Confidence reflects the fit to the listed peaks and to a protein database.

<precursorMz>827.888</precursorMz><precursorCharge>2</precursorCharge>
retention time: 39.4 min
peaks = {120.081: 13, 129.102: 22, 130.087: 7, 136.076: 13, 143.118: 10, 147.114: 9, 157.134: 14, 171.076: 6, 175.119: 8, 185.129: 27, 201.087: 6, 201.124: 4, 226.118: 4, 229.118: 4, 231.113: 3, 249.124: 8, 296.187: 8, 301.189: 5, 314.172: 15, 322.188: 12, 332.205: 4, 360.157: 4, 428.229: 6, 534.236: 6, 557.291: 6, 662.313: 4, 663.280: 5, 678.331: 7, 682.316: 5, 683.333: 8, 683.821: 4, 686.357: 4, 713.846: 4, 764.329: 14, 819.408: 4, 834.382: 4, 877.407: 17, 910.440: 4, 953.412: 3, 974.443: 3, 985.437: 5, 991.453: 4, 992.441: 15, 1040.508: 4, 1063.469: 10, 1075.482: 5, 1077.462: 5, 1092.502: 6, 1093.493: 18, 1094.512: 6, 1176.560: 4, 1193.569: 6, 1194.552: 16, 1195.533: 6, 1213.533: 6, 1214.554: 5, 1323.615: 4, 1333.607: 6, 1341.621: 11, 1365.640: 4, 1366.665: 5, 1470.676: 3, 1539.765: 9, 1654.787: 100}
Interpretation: IAEFTTN[Deamidated]LTEEEEK (98%)
Calculated mass: 1653.7621 Da | Bond coverage: 10 of 13 | Taxon: Homo sapiens
Peaks accounted for:
ion	m/z
y1 +K	147.114
y4 +EEE	534.236
y5 +E	663.280
y6 +T	764.329
y7 +L	877.407
y8 +N[Deamidated]	992.441
y9 +T	1093.493
y10 +T	1194.552
y11 +F	1341.621
y12 +E	1470.676
b2 +IA	185.129
b3 +E	314.172
y1-H2O	129.102
y1-NH3	130.087
y8-H2O	974.443
y9-H2O	1075.482
y11-H2O	1323.615
y11-H2O²⁺	662.313
a2	157.134
F immonium	120.081

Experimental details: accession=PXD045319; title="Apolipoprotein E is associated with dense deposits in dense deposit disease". The sample was sourced from Homo sapiens. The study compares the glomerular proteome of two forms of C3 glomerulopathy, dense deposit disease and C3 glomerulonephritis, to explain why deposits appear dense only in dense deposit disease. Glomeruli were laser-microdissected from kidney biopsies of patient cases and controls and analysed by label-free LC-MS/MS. Experimental condition: material: laser-microdissected glomeruli (FFPE kidney biopsy). The protease here was trypsin.